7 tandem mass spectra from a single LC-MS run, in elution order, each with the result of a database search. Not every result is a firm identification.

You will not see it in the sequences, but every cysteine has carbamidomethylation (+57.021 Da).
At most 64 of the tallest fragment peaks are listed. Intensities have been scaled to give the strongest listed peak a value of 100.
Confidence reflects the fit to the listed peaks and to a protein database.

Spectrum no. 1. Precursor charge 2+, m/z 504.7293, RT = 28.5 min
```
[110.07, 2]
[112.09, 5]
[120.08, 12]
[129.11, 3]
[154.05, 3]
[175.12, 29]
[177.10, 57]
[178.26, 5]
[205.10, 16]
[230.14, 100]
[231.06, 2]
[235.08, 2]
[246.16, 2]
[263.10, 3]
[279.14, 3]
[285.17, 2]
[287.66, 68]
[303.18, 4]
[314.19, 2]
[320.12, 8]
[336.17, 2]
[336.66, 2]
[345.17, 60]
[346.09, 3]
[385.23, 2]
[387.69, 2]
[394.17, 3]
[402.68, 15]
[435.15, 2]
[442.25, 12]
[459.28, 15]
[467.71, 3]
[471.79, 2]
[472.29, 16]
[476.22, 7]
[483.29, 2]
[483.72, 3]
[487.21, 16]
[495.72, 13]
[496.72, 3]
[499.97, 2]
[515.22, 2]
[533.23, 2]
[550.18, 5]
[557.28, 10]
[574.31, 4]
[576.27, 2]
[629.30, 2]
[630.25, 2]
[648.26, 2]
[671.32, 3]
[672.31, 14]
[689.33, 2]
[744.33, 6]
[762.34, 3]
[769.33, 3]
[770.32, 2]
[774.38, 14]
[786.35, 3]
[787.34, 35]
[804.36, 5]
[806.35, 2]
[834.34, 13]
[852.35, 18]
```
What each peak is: 112.09 [imm(R-NH3)] | 120.08 [imm(F)] | 175.12 [y1] | 177.10 [a2] | 205.10 [b2] | 230.14 [y4++] | 231.06 [internal DD] | 263.10 [internal FD] | 279.14 [y5-NH3++] | 285.17 [internal GAR] | 287.66 [y5++] | 314.19 [y2-NH3] | 320.12 [b3] | 336.17 [y6-H2O++] | 336.66 [y6-NH3++] | 345.17 [y6++] | 346.09 [internal DDD] | 385.23 [y3-NH3] | 394.17 [y7-NH3++] | 402.68 [y7++] | 435.15 [b4] | 442.25 [y4-NH3] | 459.28 [y4] | 467.71 [y8-NH3++] | 476.22 [y8++] | 495.72 [p-H2O++] | 550.18 [b5] | 557.28 [y5-NH3] | 574.31 [y5] | 671.32 [y6-H2O] | 672.31 [y6-NH3] | 689.33 [y6] | 786.35 [y7-H2O] | 787.34 [y7-NH3] | 804.36 [y7] | 806.35 [a8] | 834.34 [b8]
Plausible peptides:
1. GFDDDGARR - 0.99
Precursor error: +2.0 ppm; Protein's organism: Rhizobium etli

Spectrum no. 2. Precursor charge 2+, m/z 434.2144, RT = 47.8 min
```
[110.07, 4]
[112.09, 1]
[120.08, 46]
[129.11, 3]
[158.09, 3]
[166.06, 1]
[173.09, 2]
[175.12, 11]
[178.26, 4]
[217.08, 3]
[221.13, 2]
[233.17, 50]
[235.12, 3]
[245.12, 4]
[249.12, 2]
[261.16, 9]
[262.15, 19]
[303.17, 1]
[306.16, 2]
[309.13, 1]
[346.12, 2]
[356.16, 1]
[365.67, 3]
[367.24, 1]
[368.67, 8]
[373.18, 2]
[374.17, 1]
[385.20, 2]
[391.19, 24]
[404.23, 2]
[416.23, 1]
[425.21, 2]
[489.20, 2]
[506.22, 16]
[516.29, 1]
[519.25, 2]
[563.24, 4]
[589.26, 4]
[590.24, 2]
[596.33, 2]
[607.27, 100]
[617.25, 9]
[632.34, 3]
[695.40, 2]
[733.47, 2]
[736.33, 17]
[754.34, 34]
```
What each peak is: 112.09 [imm(R-NH3)] | 120.08 [imm(F)] | 158.09 [y1-NH3] | 175.12 [y1] | 217.08 [internal TD] | 221.13 [internal FT-CO] | 233.17 [a2] | 245.12 [y2-NH3] | 249.12 [internal FT] | 261.16 [b2] | 262.15 [y2] | 346.12 [internal TDE] | 368.67 [y6-H2O++] | 373.18 [y3-H2O] | 374.17 [y3-NH3] | 391.19 [y3] | 425.21 [p-H2O++] | 489.20 [y4-NH3] | 506.22 [y4] | 589.26 [y5-H2O] | 590.24 [y5-NH3] | 607.27 [y5] | 736.33 [y6-H2O] | 754.34 [y6]
Plausible peptides:
1. LFTDESR - 0.99
Precursor error: +1.0 ppm; Protein's organism: Rhizobium etli

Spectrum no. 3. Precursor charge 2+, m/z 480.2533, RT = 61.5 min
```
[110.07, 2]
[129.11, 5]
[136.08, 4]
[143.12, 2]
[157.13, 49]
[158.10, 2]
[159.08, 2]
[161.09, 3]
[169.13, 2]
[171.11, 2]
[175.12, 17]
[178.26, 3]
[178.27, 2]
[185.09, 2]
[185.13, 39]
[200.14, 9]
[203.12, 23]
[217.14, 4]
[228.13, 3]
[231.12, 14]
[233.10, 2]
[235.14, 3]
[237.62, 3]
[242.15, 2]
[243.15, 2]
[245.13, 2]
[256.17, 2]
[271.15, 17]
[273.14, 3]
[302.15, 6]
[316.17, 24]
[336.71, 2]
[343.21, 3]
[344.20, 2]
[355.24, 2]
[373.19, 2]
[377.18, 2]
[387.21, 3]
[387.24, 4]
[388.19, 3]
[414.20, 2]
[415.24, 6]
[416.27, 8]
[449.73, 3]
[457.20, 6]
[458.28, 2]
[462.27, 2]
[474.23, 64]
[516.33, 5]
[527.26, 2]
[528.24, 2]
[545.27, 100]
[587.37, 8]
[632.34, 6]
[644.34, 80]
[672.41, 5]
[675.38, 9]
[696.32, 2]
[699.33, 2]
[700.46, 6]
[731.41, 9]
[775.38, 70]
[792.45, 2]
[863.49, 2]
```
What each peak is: 143.12 [internal VA-CO] | 157.13 [a2] | 171.11 [internal VA] | 175.12 [y1] | 185.09 [internal PS] | 185.13 [b2] | 203.12 [internal MV-CO] | 217.14 [internal LM-CO] | 231.12 [internal MV] | 237.62 [y4++] | 245.13 [internal LM] | 273.14 [y5++] | 302.15 [internal MVA] | 316.17 [b3] | 344.20 [internal LMV] | 377.18 [y3] | 387.24 [a4] | 388.19 [y7++] | 415.24 [b4] | 457.20 [y4-NH3] | 474.23 [y4] | 527.26 [y5-H2O] | 528.24 [y5-NH3] | 545.27 [y5] | 644.34 [y6] | 775.38 [y7]
Plausible peptides:
1. ALMVAPSDR - 0.99
Precursor error: +1.5 ppm; Protein's organism: Rhizobium etli

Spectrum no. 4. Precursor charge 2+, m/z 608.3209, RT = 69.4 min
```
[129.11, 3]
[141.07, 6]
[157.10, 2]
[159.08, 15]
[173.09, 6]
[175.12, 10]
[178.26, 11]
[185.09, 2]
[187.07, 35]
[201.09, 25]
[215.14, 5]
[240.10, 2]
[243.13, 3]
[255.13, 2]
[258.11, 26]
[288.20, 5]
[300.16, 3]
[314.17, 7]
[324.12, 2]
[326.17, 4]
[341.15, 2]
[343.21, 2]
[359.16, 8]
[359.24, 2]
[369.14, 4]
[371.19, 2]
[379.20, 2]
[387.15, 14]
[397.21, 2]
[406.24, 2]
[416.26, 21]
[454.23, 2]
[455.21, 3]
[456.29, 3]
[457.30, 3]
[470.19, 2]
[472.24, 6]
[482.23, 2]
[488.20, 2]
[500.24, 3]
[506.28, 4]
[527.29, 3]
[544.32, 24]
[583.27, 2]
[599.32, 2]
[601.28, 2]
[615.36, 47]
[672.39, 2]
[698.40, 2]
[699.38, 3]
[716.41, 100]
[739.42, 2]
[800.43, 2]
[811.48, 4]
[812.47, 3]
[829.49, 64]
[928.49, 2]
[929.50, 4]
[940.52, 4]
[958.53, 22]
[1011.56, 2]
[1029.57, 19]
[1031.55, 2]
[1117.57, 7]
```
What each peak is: 159.08 [a2] | 173.09 [internal TA] | 175.12 [y1] | 187.07 [b2] | 201.09 [internal EA] | 215.14 [internal LT] | 240.10 [b3-H2O] | 243.13 [internal EL] | 258.11 [b3] | 288.20 [y2] | 314.17 [internal AEL] | 359.16 [a4] | 359.24 [y3] | 369.14 [b4-H2O] | 387.15 [b4] | 406.24 [y8-H2O++] | 416.26 [y4] | 472.24 [a5] | 482.23 [b5-H2O] | 500.24 [b5] | 506.28 [y10-H2O++] | 527.29 [y5-NH3] | 544.32 [y5] | 583.27 [b6-H2O] | 599.32 [p-H2O++] | 601.28 [b6] | 615.36 [y6] | 698.40 [y7-H2O] | 699.38 [y7-NH3] | 716.41 [y7] | 811.48 [y8-H2O] | 812.47 [y8-NH3] | 829.49 [y8] | 940.52 [y9-H2O] | 958.53 [y9] | 1011.56 [y10-H2O] | 1029.57 [y10]
Plausible peptides:
1. GEAELTAQGALR - 0.99
Precursor error: +1.4 ppm; Protein's organism: Rhizobium etli

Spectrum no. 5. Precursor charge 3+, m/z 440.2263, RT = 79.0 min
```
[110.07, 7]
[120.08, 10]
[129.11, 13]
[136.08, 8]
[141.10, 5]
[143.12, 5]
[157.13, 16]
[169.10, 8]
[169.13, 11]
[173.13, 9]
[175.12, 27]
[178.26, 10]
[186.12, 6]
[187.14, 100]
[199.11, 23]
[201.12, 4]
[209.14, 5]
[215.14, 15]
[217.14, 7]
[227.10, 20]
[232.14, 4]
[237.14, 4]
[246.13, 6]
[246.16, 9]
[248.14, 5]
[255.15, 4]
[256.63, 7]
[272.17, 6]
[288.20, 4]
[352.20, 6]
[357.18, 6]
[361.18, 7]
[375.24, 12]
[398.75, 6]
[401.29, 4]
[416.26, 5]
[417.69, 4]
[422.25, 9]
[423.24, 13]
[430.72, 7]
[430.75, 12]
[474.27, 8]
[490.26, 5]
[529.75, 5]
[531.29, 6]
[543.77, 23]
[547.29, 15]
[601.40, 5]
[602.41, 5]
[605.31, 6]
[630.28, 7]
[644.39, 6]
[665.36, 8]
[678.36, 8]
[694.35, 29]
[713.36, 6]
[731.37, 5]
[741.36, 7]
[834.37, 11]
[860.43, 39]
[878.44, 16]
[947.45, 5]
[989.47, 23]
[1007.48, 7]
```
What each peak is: 120.08 [imm(F)] | 173.13 [internal TV-CO] | 175.12 [y1] | 187.14 [a2] | 199.11 [internal PE-CO] | 201.12 [internal TV] | 215.14 [b2] | 227.10 [internal PE] | 357.18 [y7-H2O++] | 375.24 [y3] | 430.72 [y8-H2O++] | 490.26 [y4] | 543.77 [y10-H2O++] | 547.29 [y5] | 713.36 [y7-H2O] | 731.37 [y7] | 860.43 [y8-H2O] | 878.44 [y8] | 989.47 [y9-H2O] | 1007.48 [y9]
Plausible peptides:
1. TLPEFSPGDTVR - 0.99
Precursor error: +0.4 ppm; Protein's organism: Rhizobium etli

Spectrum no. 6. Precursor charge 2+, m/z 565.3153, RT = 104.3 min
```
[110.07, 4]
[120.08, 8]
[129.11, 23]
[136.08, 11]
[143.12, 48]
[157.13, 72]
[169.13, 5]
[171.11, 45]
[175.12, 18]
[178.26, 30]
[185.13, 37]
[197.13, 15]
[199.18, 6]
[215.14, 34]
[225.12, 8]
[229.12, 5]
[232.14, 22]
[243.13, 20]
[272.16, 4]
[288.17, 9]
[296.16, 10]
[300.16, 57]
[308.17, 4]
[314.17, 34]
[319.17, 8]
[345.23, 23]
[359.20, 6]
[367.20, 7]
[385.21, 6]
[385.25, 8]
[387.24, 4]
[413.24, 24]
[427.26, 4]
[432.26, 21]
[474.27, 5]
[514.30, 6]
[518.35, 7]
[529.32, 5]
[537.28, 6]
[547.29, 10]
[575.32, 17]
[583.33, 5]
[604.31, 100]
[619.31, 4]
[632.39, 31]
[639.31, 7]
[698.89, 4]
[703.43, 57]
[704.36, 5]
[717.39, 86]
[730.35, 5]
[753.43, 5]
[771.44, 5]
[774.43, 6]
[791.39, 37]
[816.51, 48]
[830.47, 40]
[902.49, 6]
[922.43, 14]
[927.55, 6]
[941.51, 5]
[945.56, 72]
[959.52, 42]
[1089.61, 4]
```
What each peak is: 143.12 [a2] | 171.11 [b2] | 175.12 [y1] | 215.14 [internal EI-CO] | 225.12 [internal EI-H2O] | 229.12 [internal VE] | 232.14 [y2] | 243.13 [internal EI] | 272.16 [a3] | 300.16 [b3] | 319.17 [y3] | 359.20 [y7++] | 385.25 [a4] | 413.24 [b4] | 432.26 [y4] | 547.29 [y5] | 604.31 [y6] | 717.39 [y7] | 830.47 [y8] | 941.51 [y9-H2O] | 959.52 [y9]
Plausible peptides:
1. AVEIIGDISGR - 0.99
Precursor error: +1.9 ppm; Protein's organism: Rhizobium etli

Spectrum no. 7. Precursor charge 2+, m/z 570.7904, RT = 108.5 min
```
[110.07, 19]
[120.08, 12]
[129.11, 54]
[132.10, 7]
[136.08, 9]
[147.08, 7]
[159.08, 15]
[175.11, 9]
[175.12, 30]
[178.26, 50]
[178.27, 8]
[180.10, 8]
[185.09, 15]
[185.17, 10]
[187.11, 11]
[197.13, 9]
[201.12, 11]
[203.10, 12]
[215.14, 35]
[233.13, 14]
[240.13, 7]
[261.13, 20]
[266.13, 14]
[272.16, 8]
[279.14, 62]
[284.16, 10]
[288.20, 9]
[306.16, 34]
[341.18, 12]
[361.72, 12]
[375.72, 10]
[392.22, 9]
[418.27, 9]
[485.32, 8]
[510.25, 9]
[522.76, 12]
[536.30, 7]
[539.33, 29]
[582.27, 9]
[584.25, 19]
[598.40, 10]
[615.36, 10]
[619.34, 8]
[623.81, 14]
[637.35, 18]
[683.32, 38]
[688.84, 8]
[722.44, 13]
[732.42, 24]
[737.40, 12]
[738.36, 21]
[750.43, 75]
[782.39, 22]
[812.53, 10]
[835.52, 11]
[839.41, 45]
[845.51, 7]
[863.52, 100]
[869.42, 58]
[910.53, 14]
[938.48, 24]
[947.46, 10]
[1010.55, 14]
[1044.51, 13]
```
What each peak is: 136.08 [imm(Y)] | 159.08 [b2] | 175.12 [y1] | 272.16 [b3] | 306.16 [y2] | 341.18 [b4-H2O] | 584.25 [y4] | 683.32 [y5] | 782.39 [y6] | 869.42 [y7]
Plausible peptides:
1. TGLSVVYDMR - 0.75
2. TGISVVYDMR - 0.25
The sequence fits with Ile and with Leu.

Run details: Source species: Rhizobium etli CFN 42. Comparative proteomics of Rhizobium etli CFN42 grown free-living for 6 h in ammonium-succinate minimal medium versus bacteroids isolated from Phaseolus vulgaris nodules at 18 days post-inoculation. Protein profiles were used to identify condition-specific isoenzymes and to infer transcriptional regulatory networks for each state. Sample conditions: strain: CFN42; material: free-living cells; setting: free-living culture; time: 6 h growth; medium: minimal medium with ammonium chloride and succinate. Proteolysis was carried out with trypsin. Run on LTQ, fragmented with HCD.